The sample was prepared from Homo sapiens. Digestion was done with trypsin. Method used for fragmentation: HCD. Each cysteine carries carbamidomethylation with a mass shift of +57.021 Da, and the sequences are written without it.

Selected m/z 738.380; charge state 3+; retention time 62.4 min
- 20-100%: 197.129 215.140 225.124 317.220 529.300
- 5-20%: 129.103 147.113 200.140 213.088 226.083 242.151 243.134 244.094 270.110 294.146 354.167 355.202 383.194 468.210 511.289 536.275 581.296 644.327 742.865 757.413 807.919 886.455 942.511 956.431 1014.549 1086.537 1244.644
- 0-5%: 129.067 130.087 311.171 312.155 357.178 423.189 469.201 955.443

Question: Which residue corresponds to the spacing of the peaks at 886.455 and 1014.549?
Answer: The spacing of 128.094 matches lysine (K), whose residue mass is 128.095.

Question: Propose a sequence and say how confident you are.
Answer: ELENIIQETEKELDPDGLK [secure, 99%]

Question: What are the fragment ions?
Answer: 129.103 -> y(1)-18 | 130.087 -> y(1)-17 | 147.113 -> y(1) | 213.088 -> DP internal | 215.140 -> a(2) | 225.124 -> b(2)-18 | 226.083 -> EN-18 internal | 242.151 -> IQ internal | 243.134 -> b(2) | 244.094 -> EN internal | 270.110 -> PDG internal | 317.220 -> y(3) | 354.167 -> b(3)-18 | 357.178 -> LEN internal | 383.194 -> PDGL internal | 468.210 -> b(4)-18 | 511.289 -> y(5)-18 | 529.300 -> y(5) | 581.296 -> b(5)-18 | 644.327 -> y(6) | 742.865 -> y(13)-17^2 | 757.413 -> y(7) | 807.919 -> y(14)^2 | 886.455 -> y(8) | 1014.549 -> y(9) | 1244.644 -> y(11)

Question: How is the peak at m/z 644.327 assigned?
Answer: mz=644.327; ion=y(6); description=the last 6 residues (DPDGLK), charge 1+

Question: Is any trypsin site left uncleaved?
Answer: Uncut after K11; total 1.